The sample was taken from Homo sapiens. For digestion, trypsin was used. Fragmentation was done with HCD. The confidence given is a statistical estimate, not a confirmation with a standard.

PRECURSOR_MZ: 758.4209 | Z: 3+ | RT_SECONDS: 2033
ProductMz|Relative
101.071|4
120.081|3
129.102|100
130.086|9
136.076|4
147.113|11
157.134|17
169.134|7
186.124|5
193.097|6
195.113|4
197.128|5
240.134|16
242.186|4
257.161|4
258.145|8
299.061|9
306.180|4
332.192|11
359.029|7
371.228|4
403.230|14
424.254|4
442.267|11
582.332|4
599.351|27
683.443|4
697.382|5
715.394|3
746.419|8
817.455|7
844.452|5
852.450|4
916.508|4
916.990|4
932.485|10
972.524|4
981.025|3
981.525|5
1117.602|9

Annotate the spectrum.
147.113 -> y1 +K | 332.192 -> y3 +GQ | 403.230 -> y4 +A | 599.351 -> y6 +PV | 746.419 -> y7 +F | 817.455 -> y8 +A | 932.485 -> y9 +D | 1117.602 -> y11 +GK | 852.450 -> y16^2+ | 916.508 -> y17^2+ +K | 981.025 -> y18^2+ +E | 442.267 -> b4 | 683.443 -> b6 +KI | 129.102 -> y1-H2O | 130.086 -> y1-NH3 | 257.161 -> y2-H2O | 258.145 -> y2-NH3 | 582.332 -> y6-NH3 | 424.254 -> b4-H2O | 157.134 -> a2 | 169.134 -> int. PV-CO | 186.124 -> int. KG | 197.128 -> int. PV | 242.186 -> int. LK | 371.228 -> int. LKE | 101.071 -> imm. Q | 120.081 -> imm. F | 981.525 -> y18^2+ 13C

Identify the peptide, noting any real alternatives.
ALKEKIESEKGKDAFPVAGQK
Chance of being right: 99%

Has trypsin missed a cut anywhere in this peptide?
Cleavage was missed after K3, K5, K10 and K12, for a total of 4.

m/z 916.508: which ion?
m/z 916.508 is labelled y17^2+, which refers to the last 17 residues (KIESEKGKDAFPVAGQK), charge 2+.

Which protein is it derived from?
UV excision repair protein RAD23 homolog B (RAD23B, P54727), residues 25 to 45.

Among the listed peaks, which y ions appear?
y1, y3, y4, y6, y7, y8, y9, y11, y16, y17 and y18.